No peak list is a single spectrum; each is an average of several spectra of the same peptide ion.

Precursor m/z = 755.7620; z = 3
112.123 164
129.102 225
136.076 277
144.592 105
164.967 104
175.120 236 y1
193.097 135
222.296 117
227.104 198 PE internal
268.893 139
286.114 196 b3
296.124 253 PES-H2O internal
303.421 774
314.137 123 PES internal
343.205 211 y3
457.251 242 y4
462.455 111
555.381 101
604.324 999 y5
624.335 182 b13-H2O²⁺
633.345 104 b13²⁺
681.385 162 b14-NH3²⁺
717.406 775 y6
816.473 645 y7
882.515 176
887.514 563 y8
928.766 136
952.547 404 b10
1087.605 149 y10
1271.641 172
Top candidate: NGNILAKVAAPESLAVLFNPAR
P(correct): 99%
Also possible: none
Formula: C102H169N29O29
Calculated mass: 2264.2641 Da
Explained intensity: 67%
Bonds covered: 11 of 21
Order not fixed by the main ion series: N1-N3, I4-A10, P11-E12, P20-A21

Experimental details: The sample was obtained from Escherichia coli. Fragmentation mode: HCD.